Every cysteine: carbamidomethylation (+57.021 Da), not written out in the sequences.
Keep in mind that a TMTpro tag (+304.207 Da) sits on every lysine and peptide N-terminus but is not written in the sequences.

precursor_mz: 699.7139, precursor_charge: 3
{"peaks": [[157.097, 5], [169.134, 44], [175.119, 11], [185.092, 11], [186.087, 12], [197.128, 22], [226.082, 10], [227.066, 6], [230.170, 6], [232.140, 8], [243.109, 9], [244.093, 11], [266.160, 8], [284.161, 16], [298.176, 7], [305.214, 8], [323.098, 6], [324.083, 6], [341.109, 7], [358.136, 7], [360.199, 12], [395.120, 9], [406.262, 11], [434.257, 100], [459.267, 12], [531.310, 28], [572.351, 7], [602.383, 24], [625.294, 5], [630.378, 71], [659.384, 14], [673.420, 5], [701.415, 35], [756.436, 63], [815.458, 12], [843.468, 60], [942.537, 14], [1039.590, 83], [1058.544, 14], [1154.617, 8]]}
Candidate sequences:
1) EPVANQDPVSPSLVQGR (prob. 0.99)
Modified residues: only the fixed ones
Formula: C84[13C]7H150N24[15N]2O30
Mass error: +0.6 ppm
Matched intensity: 93%
Bonds covered: 16 of 16
Source protein: Muscarinic acetylcholine receptor M2 (CHRM2, P08172)
Protein positions: 223-239
Organism: Homo sapiens
Measured neutral mass: 2096.120 Da
Interpreted peaks:
  175.12 y1
  232.14 y2
  360.20 y3
  459.27 y4
  572.35 y5
  659.38 y6
  756.44 y7
  843.47 y8
  942.54 y9
  1039.59 y10
  1154.62 y11
  434.26 b1
  531.31 b2
  630.38 b3
  701.42 b4
  815.46 b5
  1058.54 b7
  406.26 a1
  602.38 a3
  673.42 a4
  157.10 internal-SP-CO
  169.13 internal-PV-CO
  185.09 internal-SP
  186.09 internal-AN
  197.13 internal-PV
  243.11 internal-NQ
  244.09 internal-QD
  284.16 internal-PVS
  298.18 internal-PSL
  358.14 internal-NQD
  625.29 internal-PVANQD
  305.21 whole tag

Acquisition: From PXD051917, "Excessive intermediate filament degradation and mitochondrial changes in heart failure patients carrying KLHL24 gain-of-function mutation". Sample: Homo sapiens. The protease here was trypsin. Acquisition details: instrument Orbitrap Exploris 480, fragmentation HCD.